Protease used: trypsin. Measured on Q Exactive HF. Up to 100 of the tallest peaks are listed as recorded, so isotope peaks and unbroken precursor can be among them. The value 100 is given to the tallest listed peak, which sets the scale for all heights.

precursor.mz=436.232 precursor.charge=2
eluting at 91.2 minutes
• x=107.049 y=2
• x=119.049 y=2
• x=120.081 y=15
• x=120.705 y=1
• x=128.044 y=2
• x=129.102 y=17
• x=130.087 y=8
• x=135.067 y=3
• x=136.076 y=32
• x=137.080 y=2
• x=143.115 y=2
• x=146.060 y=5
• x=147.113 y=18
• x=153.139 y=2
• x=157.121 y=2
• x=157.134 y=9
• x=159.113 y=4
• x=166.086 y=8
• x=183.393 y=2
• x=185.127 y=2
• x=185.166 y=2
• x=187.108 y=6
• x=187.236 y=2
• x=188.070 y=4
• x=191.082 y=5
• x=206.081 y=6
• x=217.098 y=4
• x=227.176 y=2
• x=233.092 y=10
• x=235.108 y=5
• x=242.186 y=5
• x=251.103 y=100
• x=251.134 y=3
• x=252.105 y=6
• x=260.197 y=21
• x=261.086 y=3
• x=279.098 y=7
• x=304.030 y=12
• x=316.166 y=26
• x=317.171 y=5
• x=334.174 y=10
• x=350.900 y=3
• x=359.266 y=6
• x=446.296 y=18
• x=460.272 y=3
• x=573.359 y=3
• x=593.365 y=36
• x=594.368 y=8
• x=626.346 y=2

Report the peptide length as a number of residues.
Number of residues: 7.

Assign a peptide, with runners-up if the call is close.
- DYFSVLK (near certain)

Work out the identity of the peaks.
120.081 [F immonium], 129.102 [y1-H2O], 130.087 [y1-NH3], 136.076 [Y immonium], 137.080 [Y immonium isotope], 147.113 [y1], 159.113 [internal SV-CO], 187.108 [internal SV], 217.098 [internal FS-H2O], 235.108 [internal FS], 242.186 [y2-H2O], 251.103 [a2], 252.105 [a2 isotope], 260.197 [y2], 261.086 [b2-H2O], 279.098 [b2], 316.166 [internal FSV-H2O], 317.171 [internal FSV-H2O isotope], 334.174 [internal FSV], 359.266 [y3], 446.296 [y4], 593.365 [y5], 594.368 [y5 isotope]

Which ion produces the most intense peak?
The m/z 251.103 peak is a2, meaning the first 2 residues (DY), charge 1+, minus CO.

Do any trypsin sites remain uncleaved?
The peptide contains none.

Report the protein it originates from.
NAD kinase (nadK, A0ABN0B8Z0), residues 282 to 288.

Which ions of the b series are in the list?
b2.